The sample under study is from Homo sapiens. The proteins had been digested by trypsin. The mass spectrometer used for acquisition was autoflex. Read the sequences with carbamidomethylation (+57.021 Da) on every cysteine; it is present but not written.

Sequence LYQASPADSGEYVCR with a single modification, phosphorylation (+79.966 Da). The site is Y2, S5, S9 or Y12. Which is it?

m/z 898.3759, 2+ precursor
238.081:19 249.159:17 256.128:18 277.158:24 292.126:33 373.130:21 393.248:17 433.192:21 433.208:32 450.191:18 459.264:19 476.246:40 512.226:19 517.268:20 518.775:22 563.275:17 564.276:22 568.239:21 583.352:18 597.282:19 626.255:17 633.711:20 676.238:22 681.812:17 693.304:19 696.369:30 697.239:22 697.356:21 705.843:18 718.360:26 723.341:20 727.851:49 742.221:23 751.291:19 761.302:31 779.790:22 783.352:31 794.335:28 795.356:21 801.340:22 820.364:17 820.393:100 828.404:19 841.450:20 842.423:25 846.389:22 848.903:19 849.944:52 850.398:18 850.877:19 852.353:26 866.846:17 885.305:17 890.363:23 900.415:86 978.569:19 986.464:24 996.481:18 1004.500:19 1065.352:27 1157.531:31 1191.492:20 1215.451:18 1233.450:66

The modification is located at S9, i.e. LYQASPADS[Phospho]GEYVCR. For y_4 at 597.282 and y_6 at 783.352, S9 gives a match and placement on Y12 gives none. The site that agrees with b_8 at 846.389, y_8 at 1065.352 and y_10 at 1233.450 is S9 and not S5. S9, not Y2, is consistent with b_4 at 476.246, y_8 at 1065.352 and y_10 at 1233.450.

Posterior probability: 0.99
Peaks accounted for:
249.16: a_2
256.13: int(ASP)
277.16: b_2
450.19: int(YQAS)
476.25: b_4
563.28: b_5
568.24: y_10-H3PO4++
597.28: y_4
751.29: y_13-H2O++
783.35: y_6
828.40: b_8-H2O
846.39: b_8
852.35: y_7-H3PO4
1065.35: y_8
1215.45: y_10-H2O
1233.45: y_10